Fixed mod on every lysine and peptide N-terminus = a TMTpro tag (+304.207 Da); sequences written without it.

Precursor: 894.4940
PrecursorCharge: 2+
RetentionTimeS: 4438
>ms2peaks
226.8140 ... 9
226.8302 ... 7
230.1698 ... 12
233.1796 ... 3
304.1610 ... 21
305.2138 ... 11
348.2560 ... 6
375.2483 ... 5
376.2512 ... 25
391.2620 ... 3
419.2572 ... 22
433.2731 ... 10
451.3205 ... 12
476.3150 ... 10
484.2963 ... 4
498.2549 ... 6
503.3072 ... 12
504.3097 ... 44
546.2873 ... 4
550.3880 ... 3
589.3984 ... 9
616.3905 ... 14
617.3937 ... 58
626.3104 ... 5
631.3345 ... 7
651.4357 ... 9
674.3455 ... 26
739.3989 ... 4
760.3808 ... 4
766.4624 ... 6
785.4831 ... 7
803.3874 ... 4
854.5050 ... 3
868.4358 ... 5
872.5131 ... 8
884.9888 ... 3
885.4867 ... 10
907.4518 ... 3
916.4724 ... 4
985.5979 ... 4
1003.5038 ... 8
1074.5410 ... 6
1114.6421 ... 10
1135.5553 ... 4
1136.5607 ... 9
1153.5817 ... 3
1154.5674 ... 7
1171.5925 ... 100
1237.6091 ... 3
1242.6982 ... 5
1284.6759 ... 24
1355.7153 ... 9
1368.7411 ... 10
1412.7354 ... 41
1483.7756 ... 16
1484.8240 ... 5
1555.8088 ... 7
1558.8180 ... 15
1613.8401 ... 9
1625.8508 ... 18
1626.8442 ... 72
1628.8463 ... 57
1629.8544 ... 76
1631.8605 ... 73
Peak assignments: 304.1610: y2, 305.2138: intact tag, 348.2560: a1, 376.2512: b1, 433.2731: b2, 476.3150: a3, 498.2549: internal PASLE, 504.3097: b3, 546.2873: y4, 589.3984: a4, 617.3937: b4, 626.3104: internal PASLEQ, 674.3455: y5, 785.4831: b6, 803.3874: y6, 854.5050: b7-H2O, 872.5131: b7, 885.4867: p-H2O++, 916.4724: y7, 985.5979: b8, 1003.5038: y8, 1074.5410: y9, 1114.6421: b9, 1153.5817: y10-H2O, 1154.5674: y10-NH3, 1171.5925: y10, 1242.6982: b10, 1284.6759: y11, 1355.7153: y12, 1412.7354: y13, 1484.8240: b12
Proposed peptides:
1. AGALPASLEQLEER, 0.99
Chemical formula: C71[13C]7H131N19[15N]2O26 | Share of listed intensity explained: 49% | Cleavages seen: 11 of 13 | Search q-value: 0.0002 | Taxon: Bdellovibrio bacteriovorus | Measured neutral mass: 1786.973 Da | Residues the ladder does not order: L11-E12, E13-R14

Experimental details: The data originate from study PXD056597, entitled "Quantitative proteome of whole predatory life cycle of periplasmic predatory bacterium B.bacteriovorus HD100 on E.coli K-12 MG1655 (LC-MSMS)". Sample: Bdellovibrio bacteriovorus HD100. The sample: strain: HD100 and K-12 MG1655; material: cell pellet; genotype: wild type; medium: Ca/HEPES buffer. Digestion enzyme: trypsin. Spectra were acquired on Orbitrap Fusion Lumos.